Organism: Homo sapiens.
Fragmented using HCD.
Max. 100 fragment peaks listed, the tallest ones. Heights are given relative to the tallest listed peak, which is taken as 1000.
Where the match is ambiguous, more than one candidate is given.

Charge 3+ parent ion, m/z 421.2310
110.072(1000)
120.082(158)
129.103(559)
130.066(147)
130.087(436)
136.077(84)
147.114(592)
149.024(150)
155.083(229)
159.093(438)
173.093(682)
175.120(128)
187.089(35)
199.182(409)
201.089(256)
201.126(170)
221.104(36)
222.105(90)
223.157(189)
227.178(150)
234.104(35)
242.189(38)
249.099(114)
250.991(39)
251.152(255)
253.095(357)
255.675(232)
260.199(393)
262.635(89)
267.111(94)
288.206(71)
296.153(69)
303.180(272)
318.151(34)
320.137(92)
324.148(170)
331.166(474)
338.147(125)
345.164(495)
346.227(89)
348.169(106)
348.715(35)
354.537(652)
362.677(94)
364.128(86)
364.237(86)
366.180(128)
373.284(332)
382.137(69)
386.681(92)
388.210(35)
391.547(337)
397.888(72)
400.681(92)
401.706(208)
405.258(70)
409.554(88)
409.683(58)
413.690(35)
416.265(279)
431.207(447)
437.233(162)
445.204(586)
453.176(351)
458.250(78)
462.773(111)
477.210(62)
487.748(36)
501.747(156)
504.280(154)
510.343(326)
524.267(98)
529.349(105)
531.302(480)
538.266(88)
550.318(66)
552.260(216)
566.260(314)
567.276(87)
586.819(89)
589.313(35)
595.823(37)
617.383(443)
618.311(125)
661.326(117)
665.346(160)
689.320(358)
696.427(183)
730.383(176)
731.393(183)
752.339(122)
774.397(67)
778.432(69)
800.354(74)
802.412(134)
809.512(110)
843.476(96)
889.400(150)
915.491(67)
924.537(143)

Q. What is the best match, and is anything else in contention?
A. AEHDLWHIIK (firm, 99%)

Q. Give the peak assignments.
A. 110.072 (imm(H)) | 129.103 (y1-H2O) | 130.087 (y1-NH3) | 147.114 (y1) | 159.093 (imm(W)) | 173.093 (a2) | 199.182 (internal-II-CO) | 201.089 (b2) | 223.157 (internal-HI-CO) | 227.178 (internal-II) | 242.189 (y2-H2O) | 249.099 (internal-EH-H2O) | 251.152 (internal-HI) | 253.095 (internal-HD) | 255.675 (y4^2) | 260.199 (y2) | 267.111 (internal-EH) | 296.153 (internal-WH-CO) | 320.137 (b3-H2O) | 324.148 (internal-WH) | 338.147 (b3) | 348.715 (y5^2) | 354.537 (y8^3) | 364.128 (internal-EHD-H2O) | 364.237 (internal-HII) | 366.180 (internal-HDL) | 373.284 (y3) | 382.137 (internal-EHD) | 405.258 (y6^2) | 437.233 (internal-LWH) | 445.204 (b7^2) | 453.176 (b4) | 462.773 (y7^2) | 501.747 (b8^2) | 510.343 (y4) | 531.302 (y8^2) | 538.266 (a5) | 550.318 (internal-LWHI) | 552.260 (internal-HDLW) | 566.260 (b5) | 586.819 (y9-H2O^2) | 595.823 (y9^2) | 696.427 (y5) | 752.339 (b6) | 809.512 (y6) | 889.400 (b7) | 924.537 (y7)